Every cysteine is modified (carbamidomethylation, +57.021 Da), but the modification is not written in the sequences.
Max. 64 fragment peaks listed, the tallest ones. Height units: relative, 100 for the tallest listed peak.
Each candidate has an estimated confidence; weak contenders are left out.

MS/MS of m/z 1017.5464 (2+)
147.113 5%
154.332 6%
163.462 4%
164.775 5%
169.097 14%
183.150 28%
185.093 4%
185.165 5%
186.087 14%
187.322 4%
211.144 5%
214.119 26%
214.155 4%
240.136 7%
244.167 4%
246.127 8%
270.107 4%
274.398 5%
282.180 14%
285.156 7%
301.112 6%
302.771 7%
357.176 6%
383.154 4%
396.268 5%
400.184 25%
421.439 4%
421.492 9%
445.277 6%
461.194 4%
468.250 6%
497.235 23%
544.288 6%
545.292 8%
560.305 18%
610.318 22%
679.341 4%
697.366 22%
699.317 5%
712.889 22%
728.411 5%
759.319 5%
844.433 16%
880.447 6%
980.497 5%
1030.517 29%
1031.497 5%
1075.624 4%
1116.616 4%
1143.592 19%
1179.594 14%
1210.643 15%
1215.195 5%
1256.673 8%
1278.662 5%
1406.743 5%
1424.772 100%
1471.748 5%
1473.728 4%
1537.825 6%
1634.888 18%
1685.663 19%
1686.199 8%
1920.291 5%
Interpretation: VNADPIPAIIWFHN[+0.9840]GAAVK 99%
Elemental formula: C96H144N24O25
Monoisotopic mass: 2033.0734 Da
Cleavages seen: 13 of 18
Measured neutral mass: 2033.078 Da
Order not fixed by the main ion series: V1-N2, P7-A8, G15-V18
Peak identities: 147.113 y1 | 169.097 internal-PA | 183.150 internal-PI-CO | 186.087 internal-NA | 211.144 internal-PI | 214.119 b2 | 282.180 internal-IPA | 285.156 b3 | 301.112 internal-NAD | 383.154 b4-NH3 | 400.184 b4 | 445.277 y5 | 497.235 b5 | 560.305 y6 | 610.318 b6 | 697.366 y7 | 712.889 y13^2+ | 728.411 internal-PAIIWF | 844.433 y8 | 1030.517 y9 | 1143.592 y10 | 1256.673 y11 | 1424.772 y13 | 1634.888 y15

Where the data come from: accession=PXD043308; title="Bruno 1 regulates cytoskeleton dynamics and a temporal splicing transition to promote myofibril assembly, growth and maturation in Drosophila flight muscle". Taxon: Drosophila melanogaster. The sample: material: flight muscle. The proteins had been digested by trypsin. The instrument was Q Exactive HF, and the fragmentation method was HCD.